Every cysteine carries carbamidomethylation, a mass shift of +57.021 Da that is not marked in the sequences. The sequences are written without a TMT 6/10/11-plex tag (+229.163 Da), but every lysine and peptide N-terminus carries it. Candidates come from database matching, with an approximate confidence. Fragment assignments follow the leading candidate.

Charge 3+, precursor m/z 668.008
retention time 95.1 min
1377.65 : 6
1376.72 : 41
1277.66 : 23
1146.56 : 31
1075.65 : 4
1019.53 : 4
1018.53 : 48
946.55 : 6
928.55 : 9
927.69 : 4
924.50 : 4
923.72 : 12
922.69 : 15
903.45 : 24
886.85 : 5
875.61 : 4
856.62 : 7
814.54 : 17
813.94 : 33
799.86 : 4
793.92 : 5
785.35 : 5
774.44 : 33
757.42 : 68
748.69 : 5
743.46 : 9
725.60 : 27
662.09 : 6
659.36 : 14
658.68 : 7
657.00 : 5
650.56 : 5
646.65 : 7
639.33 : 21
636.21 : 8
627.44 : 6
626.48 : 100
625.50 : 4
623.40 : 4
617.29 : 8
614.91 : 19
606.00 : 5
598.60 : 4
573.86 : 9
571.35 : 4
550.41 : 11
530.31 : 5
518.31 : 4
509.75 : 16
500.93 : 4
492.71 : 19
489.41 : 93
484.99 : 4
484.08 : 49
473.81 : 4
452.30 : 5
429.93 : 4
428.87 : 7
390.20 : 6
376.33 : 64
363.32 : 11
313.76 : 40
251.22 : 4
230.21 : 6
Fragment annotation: 376.33: y1 | 489.41: y2 | 626.48: y3 | 313.76: y3(2+) | 725.60: y4 | 363.32: y4(2+) | 856.62: y5 | 428.87: y5(2+) | 492.71: y6(2+) | 550.41: y7(2+) | 614.91: y8(2+) | 793.92: y11(2+) | 530.31: b2 | 659.36: b3 | 774.44: b4 | 903.45: b5 | 1018.53: b6 | 509.75: b6(2+) | 1146.56: b7 | 573.86: b7(2+) | 1277.66: b8 | 639.33: b8(2+) | 1376.72: b9 | 757.42: b10(2+) | 813.94: b11(2+) | 606.00: y8-H2O(2+) | 500.93: b6-H2O(2+) | 627.44: y3 iso1 | 1019.53: b6 iso1 | 1377.65: b9 iso1
Call: WNEDEDQMVHLK, probability 99%
Molecular formula: C82[13C]8H138N20[15N]2O27S | Share of listed intensity explained: 76% | Bond coverage: 11 of 11 | Residues whose order the peaks leave open: none

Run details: organism=Homo sapiens. Conditions of this sample: run type: fraction series; strain: Jurkat; material: cells; health: T-cell acute lymphoblastic leukemia cell line; time: 4 hours; tmt channels: vehicle (DMSO) x3, ALV1 1 µM, ALV2 1 µM; fraction: 17. Proteolysis was carried out with trypsin. Fragment spectra were generated by CID and measured on Orbitrap Fusion Lumos. Fragment m/z values are accurate only to about 0.5.